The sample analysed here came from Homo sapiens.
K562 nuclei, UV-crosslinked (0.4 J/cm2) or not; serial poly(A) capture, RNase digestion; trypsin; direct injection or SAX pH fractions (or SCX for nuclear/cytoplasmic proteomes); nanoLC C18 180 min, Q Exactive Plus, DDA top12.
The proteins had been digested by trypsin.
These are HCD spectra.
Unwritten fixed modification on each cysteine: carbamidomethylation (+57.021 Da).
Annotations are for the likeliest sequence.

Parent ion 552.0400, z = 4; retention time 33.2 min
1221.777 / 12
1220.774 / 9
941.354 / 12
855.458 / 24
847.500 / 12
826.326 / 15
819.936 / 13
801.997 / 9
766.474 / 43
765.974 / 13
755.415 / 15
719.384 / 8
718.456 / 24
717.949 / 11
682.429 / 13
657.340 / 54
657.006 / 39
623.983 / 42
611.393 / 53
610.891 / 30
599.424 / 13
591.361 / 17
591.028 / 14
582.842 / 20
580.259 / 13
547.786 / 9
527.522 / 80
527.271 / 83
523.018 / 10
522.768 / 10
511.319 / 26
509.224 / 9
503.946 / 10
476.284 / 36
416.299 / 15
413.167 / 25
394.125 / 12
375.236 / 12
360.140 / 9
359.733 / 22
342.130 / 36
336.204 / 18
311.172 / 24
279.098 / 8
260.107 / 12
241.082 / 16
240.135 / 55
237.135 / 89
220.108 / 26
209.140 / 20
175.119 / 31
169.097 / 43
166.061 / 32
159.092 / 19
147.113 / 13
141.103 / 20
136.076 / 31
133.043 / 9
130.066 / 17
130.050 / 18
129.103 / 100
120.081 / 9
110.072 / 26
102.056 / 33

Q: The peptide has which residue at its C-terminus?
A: The residue is arginine (R).

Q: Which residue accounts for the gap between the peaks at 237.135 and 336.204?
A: The gap amounts to 99.069; the matching residue is valine (V) at residue mass 99.068.

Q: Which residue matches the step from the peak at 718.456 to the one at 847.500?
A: The spacing comes out at 129.044. That corresponds to glutamate (E), residue mass 129.043.

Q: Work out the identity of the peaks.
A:
175.119: y1
416.299: y3
718.456: y6
359.733: y6++
847.500: y7
582.842: y10++
755.415: y13++
503.946: y13+++
819.936: y14++
855.458: y15++
623.983: y16+++
657.006: y17+++
527.271: y18++++
237.135: b2
336.204: b3
209.140: a2
547.786: prec-NH3++++
102.056: imm E
110.072: imm H
120.081: imm F
133.043: imm C(cam)
527.522: y18++++ isotope
657.340: y17+++ isotope

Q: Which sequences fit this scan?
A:
1. VHVCAECGKAFVESSKLKR: 0.99